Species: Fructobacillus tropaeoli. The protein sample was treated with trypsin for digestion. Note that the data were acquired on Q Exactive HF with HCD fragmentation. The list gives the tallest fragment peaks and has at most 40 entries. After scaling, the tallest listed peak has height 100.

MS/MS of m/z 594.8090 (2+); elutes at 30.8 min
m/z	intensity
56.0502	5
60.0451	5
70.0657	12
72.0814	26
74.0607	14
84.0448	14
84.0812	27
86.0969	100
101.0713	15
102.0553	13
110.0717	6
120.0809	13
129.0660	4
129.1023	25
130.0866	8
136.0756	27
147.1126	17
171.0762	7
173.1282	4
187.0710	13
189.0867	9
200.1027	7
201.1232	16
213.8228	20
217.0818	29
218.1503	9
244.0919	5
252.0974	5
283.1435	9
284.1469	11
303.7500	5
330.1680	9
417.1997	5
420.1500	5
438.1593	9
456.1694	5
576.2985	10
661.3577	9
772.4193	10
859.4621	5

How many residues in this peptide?
It contains 11 residues.

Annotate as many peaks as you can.
60.0451 Imm-S, 70.0657 Imm-P, 72.0814 Imm-V, 74.0607 a1+, 84.0448 Imm-E-H2O, 84.0812 Imm-K-NH3, 86.0969 Imm-L/I, 101.0713 Imm-Q, 102.0553 Imm-E, 129.1023 y1-H2O+, 130.0866 y1-NH3+, 147.1126 y1+, 173.1282 int IS-CO, 189.0867 a2+, 200.1027 int AQ, 201.1232 int IS, 217.0818 b2+, 330.1680 b3+, 417.1997 b4+, 576.2985 y5+, 772.4193 y7+

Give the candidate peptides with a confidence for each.
TDISPVAQETK - very strong, 99%

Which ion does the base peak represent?
The identity of the m/z 86.0969 peak is Imm-L/I: the immonium ion of leucine or isoleucine.